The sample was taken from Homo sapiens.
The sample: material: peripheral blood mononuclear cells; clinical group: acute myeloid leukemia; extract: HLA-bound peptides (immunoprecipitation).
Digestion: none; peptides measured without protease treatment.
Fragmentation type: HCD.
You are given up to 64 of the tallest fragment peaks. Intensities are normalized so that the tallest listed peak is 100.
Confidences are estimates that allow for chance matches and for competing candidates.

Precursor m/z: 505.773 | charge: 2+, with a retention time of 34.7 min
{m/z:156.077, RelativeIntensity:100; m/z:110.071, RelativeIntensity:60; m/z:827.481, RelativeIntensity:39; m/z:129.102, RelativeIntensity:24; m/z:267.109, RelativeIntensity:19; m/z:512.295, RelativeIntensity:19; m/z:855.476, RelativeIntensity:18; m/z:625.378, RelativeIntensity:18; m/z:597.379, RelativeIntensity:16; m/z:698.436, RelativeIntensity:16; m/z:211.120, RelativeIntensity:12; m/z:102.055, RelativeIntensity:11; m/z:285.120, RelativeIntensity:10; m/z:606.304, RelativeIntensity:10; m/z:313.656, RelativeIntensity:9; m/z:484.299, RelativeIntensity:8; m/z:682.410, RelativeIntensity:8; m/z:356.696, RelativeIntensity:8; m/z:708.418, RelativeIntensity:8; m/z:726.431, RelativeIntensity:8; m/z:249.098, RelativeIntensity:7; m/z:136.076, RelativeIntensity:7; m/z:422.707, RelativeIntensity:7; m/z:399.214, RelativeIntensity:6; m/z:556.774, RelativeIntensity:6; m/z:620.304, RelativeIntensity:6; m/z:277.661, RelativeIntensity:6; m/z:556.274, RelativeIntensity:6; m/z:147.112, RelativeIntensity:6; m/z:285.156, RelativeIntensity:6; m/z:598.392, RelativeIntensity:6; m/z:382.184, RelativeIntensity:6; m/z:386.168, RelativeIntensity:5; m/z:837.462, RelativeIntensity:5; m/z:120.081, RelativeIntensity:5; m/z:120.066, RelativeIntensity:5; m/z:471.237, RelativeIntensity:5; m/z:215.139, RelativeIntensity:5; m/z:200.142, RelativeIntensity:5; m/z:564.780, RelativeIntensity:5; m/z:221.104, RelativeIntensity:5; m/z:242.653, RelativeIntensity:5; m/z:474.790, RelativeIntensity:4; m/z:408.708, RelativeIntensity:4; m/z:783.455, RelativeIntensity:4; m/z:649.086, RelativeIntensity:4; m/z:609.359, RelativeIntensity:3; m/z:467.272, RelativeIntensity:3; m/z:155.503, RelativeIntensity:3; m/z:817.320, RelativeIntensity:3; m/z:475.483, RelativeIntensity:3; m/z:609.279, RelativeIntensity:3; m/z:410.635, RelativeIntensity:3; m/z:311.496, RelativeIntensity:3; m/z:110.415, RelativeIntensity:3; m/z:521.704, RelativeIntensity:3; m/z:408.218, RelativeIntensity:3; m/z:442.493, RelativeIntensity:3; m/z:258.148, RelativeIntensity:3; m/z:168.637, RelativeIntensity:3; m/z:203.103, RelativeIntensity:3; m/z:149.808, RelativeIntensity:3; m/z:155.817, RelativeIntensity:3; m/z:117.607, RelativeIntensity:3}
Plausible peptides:
* ARNGLLTEH - near certain, 99%
Modifications: none
Monoisotopic mass: 1009.5305 Da
Share of listed intensity explained: 61%
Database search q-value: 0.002
Species: Homo sapiens
Measured neutral mass: 1009.531 Da
Order not shown by the fragments: A1-G4
Peak annotations: 102.06 is imm E | 110.07 is imm H | 156.08 is y1 | 211.12 is b2-NH3 | 215.14 is LT internal | 267.11 is y2-H2O | 285.12 is y2 | 285.16 is NGL internal | 382.18 is b4-NH3 | 386.17 is y3 | 399.21 is b4 | 484.30 is a5 | 512.30 is b5 | 625.38 is b6 | 698.44 is a7 | 708.42 is b7-H2O | 726.43 is b7 | 827.48 is a8 | 837.46 is b8-H2O | 855.48 is b8